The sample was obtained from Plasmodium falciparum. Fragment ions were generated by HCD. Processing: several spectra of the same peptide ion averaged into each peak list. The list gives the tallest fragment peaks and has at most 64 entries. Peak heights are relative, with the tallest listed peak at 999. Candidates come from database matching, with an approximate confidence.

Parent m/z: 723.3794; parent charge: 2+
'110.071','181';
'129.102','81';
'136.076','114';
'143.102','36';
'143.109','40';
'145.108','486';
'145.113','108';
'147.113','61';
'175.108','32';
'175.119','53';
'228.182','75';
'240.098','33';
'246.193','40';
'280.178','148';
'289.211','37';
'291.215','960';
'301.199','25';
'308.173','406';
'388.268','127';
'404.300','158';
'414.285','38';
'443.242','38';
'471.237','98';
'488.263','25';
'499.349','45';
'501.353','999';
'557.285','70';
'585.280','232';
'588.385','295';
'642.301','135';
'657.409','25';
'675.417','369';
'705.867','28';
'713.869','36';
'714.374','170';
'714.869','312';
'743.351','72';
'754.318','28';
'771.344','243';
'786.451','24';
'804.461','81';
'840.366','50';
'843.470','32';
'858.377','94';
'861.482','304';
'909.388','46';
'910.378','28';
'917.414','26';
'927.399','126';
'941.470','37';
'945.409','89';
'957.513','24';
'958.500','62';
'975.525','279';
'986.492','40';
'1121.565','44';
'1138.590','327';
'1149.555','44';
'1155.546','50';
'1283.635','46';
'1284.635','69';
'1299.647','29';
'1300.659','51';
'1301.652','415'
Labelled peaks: 291.215 y(1) | 404.300 y(2) | 501.353 y(3) | 588.385 y(4) | 675.417 y(5) | 804.461 y(6) | 861.482 y(7) | 975.525 y(8) | 488.263 y(8)²⁺ | 1138.590 y(9) | 308.173 b(1) | 471.237 b(2) | 585.280 b(3) | 642.301 b(4) | 771.344 b(5) | 858.377 b(6) | 945.409 b(7) | 1155.546 b(9) | 657.409 y(5)-H2O | 786.451 y(6)-H2O | 843.470 y(7)-H2O | 957.513 y(8)-H2O | 958.500 y(8)-NH3 | 1121.565 y(9)-NH3 | 754.318 b(5)-NH3 | 840.366 b(6)-H2O | 927.399 b(7)-H2O | 280.178 a(1) | 443.242 a(2) | 557.285 a(3) | 743.351 a(5) | 917.414 a(7) | 714.374 parent-H2O²⁺ | 714.869 parent-NH3²⁺ | 136.076 imm(Y) | 145.108 whole tag
Leading candidate: (itraq4)-YYNGESSPLK(itraq4) [confident]
Mods: an iTRAQ 4-plex tag on the N-terminus and an iTRAQ 4-plex tag on K10; Chemical formula: C60[13C]6H100N14[15N]2O20; Matched intensity: 79%; Backbone bonds with an ion: 9 of 9; Protein: Merozoite surface protein 1 (MSP1, Q8I0U8); Taxon: Plasmodium falciparum; Residues the ladder does not order: none